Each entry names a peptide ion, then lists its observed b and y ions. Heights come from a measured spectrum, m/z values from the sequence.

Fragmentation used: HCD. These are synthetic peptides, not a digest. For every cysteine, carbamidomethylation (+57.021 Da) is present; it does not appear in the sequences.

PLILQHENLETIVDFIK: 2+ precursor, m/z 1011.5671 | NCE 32
147.11 342 y1
211.14 942 b2
260.20 314 y2
324.23 999 b3
407.27 485 y3
437.31 285 b4
522.29 514 y4
565.37 400 b5
594.32 171 b10²⁺
621.36 314 y5
644.85 514 b11²⁺
701.39 57 b12²⁺
702.43 342 b6
729.39 200 y12²⁺
734.44 143 y6
793.41 57 y13²⁺
808.44 542 b14²⁺
831.47 228 b7
835.49 143 y7
849.96 314 y14²⁺
906.50 257 y15²⁺
945.52 171 b8
964.53 143 y8
1058.60 257 b9
1077.62 57 y9
1187.64 228 b10
1191.66 314 y10
1288.69 114 b11
1320.70 285 y11
1401.77 57 b12
1457.76 457 y12
1585.82 86 y13
1615.87 114 b14

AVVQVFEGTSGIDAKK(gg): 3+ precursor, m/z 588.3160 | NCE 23
171.11 519 b2
230.65 10 y3²⁺
261.16 110 y1
270.18 240 b3
288.16 30 y4²⁺
344.70 120 y5²⁺
373.21 100 y6²⁺
389.25 90 y2
398.24 180 b4
416.73 260 y7²⁺
460.29 200 y3
467.25 70 y8²⁺
495.76 130 y9²⁺
497.31 270 b5
560.29 110 y10²⁺
575.31 879 y4
633.82 639 y11²⁺
644.38 70 b6
683.35 509 y12²⁺
688.40 200 y5
745.42 450 y6
747.38 609 y13²⁺
773.42 80 b7
796.92 999 y14²⁺
830.44 90 b8
832.45 310 y7
846.45 70 y15²⁺
931.49 90 b9
933.50 30 y8
990.52 140 y9
1018.52 20 b10
1075.54 60 b11
1119.56 50 y10
1266.63 60 y11
1365.70 20 y12

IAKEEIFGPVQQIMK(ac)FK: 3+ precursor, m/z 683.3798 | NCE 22
147.11 50 y1
294.18 40 y2
464.29 50 y3
482.77 60 y7²⁺
493.27 30 b9²⁺
542.81 90 b10²⁺
571.31 10 b5
580.83 110 y9²⁺
595.33 170 y4
606.83 70 b11²⁺
609.34 160 y10²⁺
670.86 140 b12²⁺
682.87 999 y11²⁺
684.39 90 b6
708.41 150 y5
727.41 60 b13²⁺
739.42 30 y12²⁺
831.46 100 b7
836.47 140 y6
877.98 40 b15²⁺
888.48 100 b8
932.51 20 y15²⁺
964.53 130 y7
1084.60 80 b10
1212.66 20 b11

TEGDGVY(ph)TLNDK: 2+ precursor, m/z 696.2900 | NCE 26
147.11 60 y1
231.10 689 b2
262.14 90 y2
288.12 150 b3
376.18 160 y3
403.15 200 b4
460.17 30 b5
466.71 30 y7²⁺
489.27 90 y4
495.22 150 y8²⁺
552.73 40 y9²⁺
559.24 70 b6
581.24 210 y10²⁺
590.31 180 y5
645.77 70 y11²⁺
802.27 30 b7
833.34 829 y6
932.41 130 y7
989.43 529 y8
1104.46 160 y9
1130.44 10 b10
1161.48 999 y10

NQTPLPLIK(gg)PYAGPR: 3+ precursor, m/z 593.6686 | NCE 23
243.11 490 b2
329.19 40 y3
330.68 250 y6²⁺
344.16 190 b3
400.23 40 y4
451.75 270 y7²⁺
508.29 110 y8²⁺
554.29 80 b5
560.33 90 b9²⁺
563.29 40 y5
564.83 10 y9²⁺
613.36 470 y10²⁺
651.35 10 b6
660.35 939 y6
669.90 60 y11²⁺
718.42 889 y12²⁺
764.43 90 b7
768.95 999 y13²⁺
832.98 10 y14²⁺
877.51 110 b8
902.48 140 y7
1015.57 40 y8
1119.65 40 b9
1128.65 10 y9
1225.71 40 y10

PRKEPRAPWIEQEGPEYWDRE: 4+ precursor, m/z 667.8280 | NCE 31
128.09 10 b3³⁺
148.06 240 y1
254.16 60 b2
303.14 20 y4²⁺
304.16 240 y2
373.55 40 b9³⁺
382.26 20 b3
384.67 80 y5²⁺
411.24 30 b10³⁺
418.25 20 b7²⁺
419.19 380 y3
454.25 130 b11³⁺
496.94 100 b12³⁺
497.72 689 y7²⁺
511.30 120 b4
526.23 140 y8²⁺
539.95 70 b13³⁺
558.96 70 b14³⁺
559.81 400 b9²⁺
591.31 20 b15³⁺
605.27 909 y4
616.36 689 b10²⁺
634.33 30 b16³⁺
680.88 999 b11²⁺
744.91 599 b12²⁺
768.33 749 y5
809.43 589 b13²⁺
837.94 959 b14²⁺
897.37 250 y6
950.99 270 b16²⁺
994.43 340 y7
1032.52 40 b17²⁺
1051.45 290 y8
1180.49 70 y9